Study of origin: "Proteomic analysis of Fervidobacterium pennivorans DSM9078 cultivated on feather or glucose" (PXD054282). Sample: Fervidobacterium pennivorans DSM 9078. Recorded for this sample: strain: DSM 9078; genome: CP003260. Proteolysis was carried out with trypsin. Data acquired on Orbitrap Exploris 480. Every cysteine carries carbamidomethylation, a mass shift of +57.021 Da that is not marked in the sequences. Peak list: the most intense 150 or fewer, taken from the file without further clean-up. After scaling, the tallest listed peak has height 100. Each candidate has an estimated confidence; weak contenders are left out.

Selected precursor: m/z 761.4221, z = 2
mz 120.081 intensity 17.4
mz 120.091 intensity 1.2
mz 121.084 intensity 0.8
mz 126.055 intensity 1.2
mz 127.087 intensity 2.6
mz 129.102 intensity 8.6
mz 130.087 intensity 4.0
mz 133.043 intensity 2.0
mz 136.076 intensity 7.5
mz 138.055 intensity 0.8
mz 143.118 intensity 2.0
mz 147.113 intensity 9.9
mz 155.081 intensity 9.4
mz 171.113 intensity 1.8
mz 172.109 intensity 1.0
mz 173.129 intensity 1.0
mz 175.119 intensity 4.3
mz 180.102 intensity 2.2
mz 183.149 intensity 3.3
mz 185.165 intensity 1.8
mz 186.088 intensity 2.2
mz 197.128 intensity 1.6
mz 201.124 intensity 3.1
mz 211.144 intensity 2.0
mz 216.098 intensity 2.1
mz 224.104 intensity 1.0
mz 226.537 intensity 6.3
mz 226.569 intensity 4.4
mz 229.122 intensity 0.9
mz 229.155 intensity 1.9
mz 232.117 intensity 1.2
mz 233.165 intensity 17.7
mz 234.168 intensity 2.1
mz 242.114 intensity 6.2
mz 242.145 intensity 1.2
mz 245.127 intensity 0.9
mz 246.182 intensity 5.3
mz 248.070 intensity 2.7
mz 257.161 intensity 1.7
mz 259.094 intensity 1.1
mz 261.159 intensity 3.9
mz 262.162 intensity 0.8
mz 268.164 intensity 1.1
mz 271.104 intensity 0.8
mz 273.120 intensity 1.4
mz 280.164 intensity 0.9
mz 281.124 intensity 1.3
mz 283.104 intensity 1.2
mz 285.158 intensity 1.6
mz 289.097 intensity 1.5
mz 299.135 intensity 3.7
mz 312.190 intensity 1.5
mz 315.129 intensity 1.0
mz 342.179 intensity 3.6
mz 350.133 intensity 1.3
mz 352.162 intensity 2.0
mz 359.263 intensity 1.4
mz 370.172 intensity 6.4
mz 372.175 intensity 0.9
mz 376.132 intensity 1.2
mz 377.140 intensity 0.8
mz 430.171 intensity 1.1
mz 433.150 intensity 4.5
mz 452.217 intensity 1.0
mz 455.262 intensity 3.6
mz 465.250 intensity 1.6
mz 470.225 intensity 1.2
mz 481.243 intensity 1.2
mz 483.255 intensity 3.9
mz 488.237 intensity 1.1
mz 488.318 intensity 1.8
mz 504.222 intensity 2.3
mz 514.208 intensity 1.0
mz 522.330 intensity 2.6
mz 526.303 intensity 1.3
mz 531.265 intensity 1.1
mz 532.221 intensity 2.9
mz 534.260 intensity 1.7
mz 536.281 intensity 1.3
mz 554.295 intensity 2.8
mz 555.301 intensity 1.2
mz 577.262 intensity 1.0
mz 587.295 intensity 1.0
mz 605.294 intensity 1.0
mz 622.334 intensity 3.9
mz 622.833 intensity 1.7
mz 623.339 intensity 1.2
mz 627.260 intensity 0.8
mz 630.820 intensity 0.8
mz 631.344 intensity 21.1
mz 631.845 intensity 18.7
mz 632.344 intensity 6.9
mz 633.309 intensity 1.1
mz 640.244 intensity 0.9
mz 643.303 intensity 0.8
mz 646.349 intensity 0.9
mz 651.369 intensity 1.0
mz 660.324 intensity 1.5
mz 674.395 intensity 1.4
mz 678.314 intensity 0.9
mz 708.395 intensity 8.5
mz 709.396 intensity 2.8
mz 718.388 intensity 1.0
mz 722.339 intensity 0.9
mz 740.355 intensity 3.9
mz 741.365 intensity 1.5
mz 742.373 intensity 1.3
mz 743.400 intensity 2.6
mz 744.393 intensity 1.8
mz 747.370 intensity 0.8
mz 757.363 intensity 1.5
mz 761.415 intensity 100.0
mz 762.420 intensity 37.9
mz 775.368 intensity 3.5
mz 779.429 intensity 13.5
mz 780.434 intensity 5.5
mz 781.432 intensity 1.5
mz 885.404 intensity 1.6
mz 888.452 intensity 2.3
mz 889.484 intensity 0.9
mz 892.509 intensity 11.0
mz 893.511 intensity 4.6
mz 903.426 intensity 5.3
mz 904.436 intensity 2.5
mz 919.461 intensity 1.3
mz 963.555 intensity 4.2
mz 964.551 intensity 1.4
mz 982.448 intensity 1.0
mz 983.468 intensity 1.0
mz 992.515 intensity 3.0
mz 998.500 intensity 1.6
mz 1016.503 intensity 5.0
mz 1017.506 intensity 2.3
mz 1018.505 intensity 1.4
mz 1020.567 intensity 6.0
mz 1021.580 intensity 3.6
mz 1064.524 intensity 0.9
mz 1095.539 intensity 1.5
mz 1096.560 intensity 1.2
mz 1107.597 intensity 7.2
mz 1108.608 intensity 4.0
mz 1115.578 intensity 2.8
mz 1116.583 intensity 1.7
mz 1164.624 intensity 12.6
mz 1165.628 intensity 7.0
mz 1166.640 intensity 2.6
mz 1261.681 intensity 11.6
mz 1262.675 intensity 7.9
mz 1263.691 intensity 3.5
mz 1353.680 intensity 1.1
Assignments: 120.081 imm F, 121.084 imm F 13C, 127.087 PG-CO internal, 129.102 y1-H2O, 130.087 y1-NH3, 136.076 imm Y, 147.113 y1, 155.081 PG internal, 183.149 LP-CO internal, 211.144 LP internal, 216.098 SGA internal, 224.104 PGS-H2O internal, 229.155 y2-NH3, 233.165 a2, 234.168 a2 13C, 242.114 PGS internal, 246.182 y2, 261.159 b2, 262.162 b2 13C, 268.164 LPG internal, 273.120 GSGA internal, 299.135 PGSG internal, 350.133 GEY internal, 359.263 y3, 370.172 PGSGA internal, 483.255 PGSGAL internal, 522.330 y4, 554.295 y11²⁺, 622.334 y13-H2O²⁺, 622.833 y13-H2O²⁺ 13C, 623.339 y13-H2O²⁺ 13C2, 631.344 y13²⁺, 631.845 y13²⁺ 13C, 632.344 y13²⁺ 13C2, 651.369 y5, 708.395 y6, 709.396 y6 13C, 743.400 b8, 761.415 p²⁺, 779.429 y7, 780.434 y7 13C, 781.432 y7 13C2, 892.509 y8, 893.511 y8 13C, 963.555 y9, 964.551 y9 13C, 1020.567 y10, 1021.580 y10 13C, 1107.597 y11, 1108.608 y11 13C, 1164.624 y12, 1165.628 y12 13C, 1166.640 y12 13C2, 1261.681 y13, 1262.675 y13 13C
Top hit: FLPGSGALAGEYLVK, probability 99%
Mods: none; Chemical formula: C72H112N16O20; Calculated monoisotopic mass: 1520.8239 Da; Cleavages seen: 13 of 14; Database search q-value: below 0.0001; Protein match: L-glutamate gamma-semialdehyde dehydrogenase (Ferpe_1995, H9UEV0); Location: 241-255; Organism: Fervidobacterium pennivorans; Termini: one end was not made by the enzyme; Residues the ladder does not order: F1-L2